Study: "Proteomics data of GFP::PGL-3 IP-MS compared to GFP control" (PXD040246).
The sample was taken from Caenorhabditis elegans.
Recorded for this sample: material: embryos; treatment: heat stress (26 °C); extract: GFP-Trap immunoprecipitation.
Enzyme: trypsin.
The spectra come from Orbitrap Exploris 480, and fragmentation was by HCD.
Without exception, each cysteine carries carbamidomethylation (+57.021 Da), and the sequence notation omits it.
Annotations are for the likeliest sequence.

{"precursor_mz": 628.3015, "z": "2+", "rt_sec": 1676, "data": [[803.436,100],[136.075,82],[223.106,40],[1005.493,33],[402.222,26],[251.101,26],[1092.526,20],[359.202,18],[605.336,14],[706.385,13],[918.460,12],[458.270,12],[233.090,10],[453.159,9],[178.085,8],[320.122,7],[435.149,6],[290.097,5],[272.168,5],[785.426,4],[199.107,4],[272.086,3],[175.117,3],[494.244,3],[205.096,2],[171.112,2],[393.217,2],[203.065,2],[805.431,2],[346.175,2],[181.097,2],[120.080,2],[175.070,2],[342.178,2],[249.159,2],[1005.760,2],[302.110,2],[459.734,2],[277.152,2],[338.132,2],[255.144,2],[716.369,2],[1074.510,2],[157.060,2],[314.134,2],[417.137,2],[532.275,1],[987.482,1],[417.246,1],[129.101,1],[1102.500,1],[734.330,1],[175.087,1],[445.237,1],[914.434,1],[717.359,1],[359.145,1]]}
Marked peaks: y1 = 175.12 | y2 = 272.17 | y3 = 359.20 | y4 = 458.27 | y5 = 605.34 | y6 = 706.39 | y7 = 803.44 | y7(2+) = 402.22 | y8 = 918.46 | y8(2+) = 459.73 | y9 = 1005.49 | y10 = 1092.53 | b2 = 251.10 | b3 = 338.13 | b4 = 453.16 | y2-NH3 = 255.14 | y3-NH3 = 342.18 | y7-H2O = 785.43 | y7-H2O(2+) = 393.22 | y9-H2O = 987.48 | y9-H2O(2+) = 494.24 | y10-H2O = 1074.51 | b2-H2O = 233.09 | b3-H2O = 320.12 | b4-H2O = 435.15 | a2 = 223.11 | internal SS-H2O = 157.06 | internal PT-CO = 171.11 | internal SS = 175.07 | internal PT-H2O = 181.10 | internal PT = 199.11 | internal SD = 203.07 | internal SSD-H2O = 272.09 | internal SSD = 290.10 | internal DPT = 314.13 | internal PTF = 346.18 | internal PTFVS = 532.28 | imm. F = 120.08 | imm. Y = 136.08
Call: YSSDPTFVSPR [99%]
Monoisotopic mass: 1254.5881 Da; Explained intensity: 94%; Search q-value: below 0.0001; From protein: DNA replication licensing factor MCM7 (mcm-7, O16297); Species: Caenorhabditis elegans; Neutral mass: 1254.588 Da; Order not shown by the fragments: none